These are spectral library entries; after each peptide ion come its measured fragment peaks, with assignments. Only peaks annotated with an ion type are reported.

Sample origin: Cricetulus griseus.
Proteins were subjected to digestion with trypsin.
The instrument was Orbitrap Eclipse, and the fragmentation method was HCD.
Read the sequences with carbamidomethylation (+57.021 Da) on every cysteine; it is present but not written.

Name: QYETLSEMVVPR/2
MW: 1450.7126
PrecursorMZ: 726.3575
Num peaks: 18
175.119 16 y(1)
264.134 32 a(2)
272.171 48 y(2)
274.120 15 b(2)-H2O
275.102 16 b(2)-NH3
292.130 10 b(2)
371.240 19 y(3)
403.162 15 b(3)-H2O
421.173 13 b(3)
504.208 12 b(4)-H2O
505.193 20 b(4)-NH3
601.351 27 y(5)
717.356 84 prec-H2O^2+
730.383 21 y(6)
817.421 100 y(7)
930.508 44 y(8)
1031.549 55 y(9)
1160.599 57 y(10)
Reliability: 0.99

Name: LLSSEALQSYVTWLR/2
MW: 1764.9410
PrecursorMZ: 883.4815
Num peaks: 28
175.119 21 y(1)
199.180 47 a(2)
201.123 6 internal-LS
227.175 36 b(2)
286.102 8 internal-SSE-H2O
288.118 10 internal-SEA
288.202 11 y(2)
304.112 9 internal-SSE
314.208 10 b(3)
375.150 10 internal-SSEA
474.281 14 y(3)
512.265 9 b(5)-H2O
573.319 6 a(6)
575.329 33 y(4)
583.306 12 b(6)-H2O
601.316 16 b(6)
674.401 17 y(5)
837.461 27 y(6)
924.489 77 y(7)
1034.547 7 y(8)-H2O
1035.527 12 y(8)-NH3
1052.549 100 y(8)
1165.633 67 y(9)
1236.668 54 y(10)
1365.716 24 y(11)
1452.737 23 y(12)
1522.750 6 y(13)-NH3
1539.777 59 y(13)
Reliability: 0.90

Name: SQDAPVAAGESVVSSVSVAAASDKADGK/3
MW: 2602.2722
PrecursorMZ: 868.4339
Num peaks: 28
197.129 10 internal-PV
204.133 11 y(2)
216.097 45 b(2)
268.164 12 internal-APV
314.097 10 b(3)-NH3
331.124 73 b(3)
339.203 9 internal-APVA
374.165 12 a(4)
385.138 13 b(4)-NH3
402.160 25 b(4)
518.296 10 y(5)
525.265 9 internal-PVAAGE
669.319 8 b(7)
720.353 10 y(7)
791.392 12 y(8)
862.428 25 y(9)
932.464 29 y(20)^2+
967.994 11 y(21)^2+
968.487 23 y(21)^2+ 13C
1003.509 34 y(22)^2+
1032.527 8 y(11)
1092.564 11 y(24)-H2O^2+
1101.573 100 y(24)^2+
1119.553 27 y(12)
1218.652 10 y(13)
1305.678 14 y(14)
1392.688 29 y(15)
1491.765 15 y(16)
Reliability: 0.90